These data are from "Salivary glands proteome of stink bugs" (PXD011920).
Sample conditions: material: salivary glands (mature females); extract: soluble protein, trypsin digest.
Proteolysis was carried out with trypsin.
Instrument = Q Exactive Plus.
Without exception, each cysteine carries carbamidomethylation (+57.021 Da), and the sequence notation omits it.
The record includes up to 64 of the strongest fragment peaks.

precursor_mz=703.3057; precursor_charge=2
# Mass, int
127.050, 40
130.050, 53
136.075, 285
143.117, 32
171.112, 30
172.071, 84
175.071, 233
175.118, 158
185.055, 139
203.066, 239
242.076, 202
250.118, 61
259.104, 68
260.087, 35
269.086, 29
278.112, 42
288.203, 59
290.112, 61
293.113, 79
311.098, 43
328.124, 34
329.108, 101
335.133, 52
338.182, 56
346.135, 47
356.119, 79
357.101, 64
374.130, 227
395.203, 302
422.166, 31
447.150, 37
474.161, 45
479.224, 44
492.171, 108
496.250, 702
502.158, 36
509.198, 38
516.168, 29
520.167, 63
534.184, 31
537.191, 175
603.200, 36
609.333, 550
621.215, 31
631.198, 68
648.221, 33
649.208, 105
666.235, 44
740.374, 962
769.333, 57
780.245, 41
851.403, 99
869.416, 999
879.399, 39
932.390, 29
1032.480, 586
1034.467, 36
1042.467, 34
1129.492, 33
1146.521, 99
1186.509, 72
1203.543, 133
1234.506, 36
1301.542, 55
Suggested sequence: DSGNYEMITGYR
How sure: 99%
Mods: none | Elemental formula: C59H88N16O22S | Monoisotopic mass: 1404.5980 Da | Precursor error: -0.8 ppm | Matched intensity: 86% | Measured neutral mass: 1404.597 Da
Identified fragments: Imm-Y at 136.08 | int GN at 172.07 | a2 at 175.07 | y1 at 175.12 | b2-18 at 185.06 | b2 at 203.07 | b3-18 at 242.08 | int NY-28 at 250.12 | int SGN at 259.10 | b3 at 260.09 | int NY at 278.11 | int YE at 293.11 | int GNY at 335.13 | y2 at 338.18 | a4 at 346.14 | b4-18 at 356.12 | b4-17 at 357.10 | b4 at 374.13 | y3 at 395.20 | int SGNY at 422.17 | y4-17 at 479.22 | y4 at 496.25 | a5 at 509.20 | b5-17 at 520.17 | b5 at 537.19 | y5 at 609.33 | b6-18 at 648.22 | b6-17 at 649.21 | b6 at 666.24 | y6 at 740.37 | b7-17 at 780.25 | y7-18 at 851.40 | y7 at 869.42 | y8 at 1032.48 | y9-17 at 1129.49 | y9 at 1146.52 | y10-17 at 1186.51 | y10 at 1203.54